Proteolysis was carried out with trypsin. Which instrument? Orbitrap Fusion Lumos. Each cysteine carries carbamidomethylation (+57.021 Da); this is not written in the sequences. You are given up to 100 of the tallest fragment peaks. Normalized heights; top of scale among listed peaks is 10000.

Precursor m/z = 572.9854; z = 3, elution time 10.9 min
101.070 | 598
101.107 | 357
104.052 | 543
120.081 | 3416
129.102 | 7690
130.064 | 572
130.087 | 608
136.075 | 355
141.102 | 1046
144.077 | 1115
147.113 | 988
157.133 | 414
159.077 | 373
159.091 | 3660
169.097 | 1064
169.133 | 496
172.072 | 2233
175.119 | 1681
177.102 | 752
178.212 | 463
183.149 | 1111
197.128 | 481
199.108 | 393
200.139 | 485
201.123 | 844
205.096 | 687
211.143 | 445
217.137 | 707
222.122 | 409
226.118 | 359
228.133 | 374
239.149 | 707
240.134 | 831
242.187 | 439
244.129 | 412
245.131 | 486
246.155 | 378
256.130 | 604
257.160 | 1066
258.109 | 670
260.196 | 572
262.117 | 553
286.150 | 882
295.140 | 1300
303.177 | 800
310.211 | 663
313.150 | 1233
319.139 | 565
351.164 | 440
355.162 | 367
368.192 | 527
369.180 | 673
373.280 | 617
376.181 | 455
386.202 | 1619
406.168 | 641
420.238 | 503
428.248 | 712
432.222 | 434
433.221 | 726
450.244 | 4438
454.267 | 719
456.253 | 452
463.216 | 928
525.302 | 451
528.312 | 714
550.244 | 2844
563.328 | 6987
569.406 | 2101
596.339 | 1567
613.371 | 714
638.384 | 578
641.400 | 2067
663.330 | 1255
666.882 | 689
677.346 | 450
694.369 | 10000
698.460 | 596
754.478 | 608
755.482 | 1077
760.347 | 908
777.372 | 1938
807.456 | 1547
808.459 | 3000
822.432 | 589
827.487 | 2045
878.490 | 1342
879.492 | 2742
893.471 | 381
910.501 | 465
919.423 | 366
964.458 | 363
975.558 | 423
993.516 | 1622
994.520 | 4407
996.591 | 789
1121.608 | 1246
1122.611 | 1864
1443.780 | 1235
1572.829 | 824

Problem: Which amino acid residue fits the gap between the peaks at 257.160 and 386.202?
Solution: The spacing of 129.042 matches glutamate (E), whose residue mass is 129.043.

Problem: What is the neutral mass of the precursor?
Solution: 1715.934 Da = 3 × (m/z − 1.00728).

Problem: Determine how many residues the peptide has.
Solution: Residues: 14.

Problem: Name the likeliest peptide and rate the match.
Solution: {"KQEPIKDALMLFQR": 0.99}

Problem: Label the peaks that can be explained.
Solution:
101.07	Imm-Q
101.11	a1
104.05	Imm-M
120.08	b2-H2O++
175.12	y1
239.15	b2-H2O
240.13	b2-NH3
257.16	b2
286.15	y2-NH3
303.18	y2
355.16	internal QEP
368.19	b3-H2O
369.18	b3-NH3
386.20	b3
420.24	b7++
428.25	internal IKDA
433.22	y3-NH3
450.24	y3
454.27	internal PIKD
525.30	internal PIKDA
563.33	y4
596.34	b5
638.38	internal PIKDAL
677.35	y5-NH3
694.37	y5
807.46	y6
822.43	b7-NH3
878.49	y7
893.47	b8-NH3
910.50	b8
993.52	y8
1121.61	y9

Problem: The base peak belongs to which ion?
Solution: The m/z 694.369 peak is y5, meaning the last 5 residues (MLFQR), charge 1+.